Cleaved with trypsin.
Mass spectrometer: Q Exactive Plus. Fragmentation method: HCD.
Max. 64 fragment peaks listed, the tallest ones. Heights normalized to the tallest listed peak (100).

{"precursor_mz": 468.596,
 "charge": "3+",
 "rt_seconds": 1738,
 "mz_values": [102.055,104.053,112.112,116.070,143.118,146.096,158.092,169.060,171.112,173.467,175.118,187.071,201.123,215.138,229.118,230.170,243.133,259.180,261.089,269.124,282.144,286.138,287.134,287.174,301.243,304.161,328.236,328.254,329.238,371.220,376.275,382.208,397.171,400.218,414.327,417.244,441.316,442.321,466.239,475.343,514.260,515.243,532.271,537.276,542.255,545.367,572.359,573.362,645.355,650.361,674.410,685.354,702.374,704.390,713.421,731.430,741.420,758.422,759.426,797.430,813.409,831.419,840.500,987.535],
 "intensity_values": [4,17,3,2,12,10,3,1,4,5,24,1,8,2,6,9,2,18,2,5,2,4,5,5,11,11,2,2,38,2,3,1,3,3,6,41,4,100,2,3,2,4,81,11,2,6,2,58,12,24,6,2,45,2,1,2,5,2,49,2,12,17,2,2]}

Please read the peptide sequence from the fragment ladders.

The uncharged mass of the precursor at m/z 468.596 (3+) is 1402.766 Da.

y series, C-terminal residue first, counted from water plus a proton (19.018):
y1 175.118: +156.100 = R
y2 304.161: +129.043 = E
y3 417.244: +113.083 = L/I
y4 532.271: +115.027 = D
y5 645.355: +113.084 = L/I
y6 702.374: +57.019 = G
y7 831.419: +129.045 = E
Delta (MH+ - last y): 572.35 = a gap, not read here

The b series is read from the N-terminus and starts from a proton (1.007):
b1 329.238: +328.231 = V with the terminal +229.16
b2 442.321: +113.083 = L/I
b3 573.362: +131.041 = M
b? 759.426: +186.064 = maybe W, or A + D, or E + G; order not shown
b? 987.535: +228.109 = maybe D + L/I, or E + V, or M + P; order not shown
MH+ - H2O - last b ion: 398.23 = a gap, not read here

(+229.16)-VLMEGLDLER is the matched peptide, and its calculated mass is 1402.769 Da. The mass differences alone cannot distinguish L from I.

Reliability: almost certain
Ions assigned: Imm-E at 102.055, Imm-M at 104.053, GL-CO internal at 143.118, y1-NH3+ at 158.092, EG-H2O internal at 169.060, GL internal at 171.112, y1+ at 175.118, EG internal at 187.071, LD-CO internal at 201.123, LE-CO internal at 215.138, LD internal at 229.118, whole tag at 230.170, LE internal at 243.133, ME internal at 261.089, GLD internal at 286.138, y2-NH3+ at 287.134, a1+ at 301.243, y2+ at 304.161, b1+ at 329.238, y3-NH3+ at 400.218, a2+ at 414.327, y3+ at 417.244, b2+ at 442.321, y4-H2O+ at 514.260, y4-NH3+ at 515.243, y4+ at 532.271, a3+ at 545.367, b3+ at 573.362, y5+ at 645.355, y6-NH3+ at 685.354, y6+ at 702.374, a5+ at 731.430, b5-H2O+ at 741.420, b5+ at 759.426, y7-H2O+ at 813.409, y7+ at 831.419, b7+ at 987.535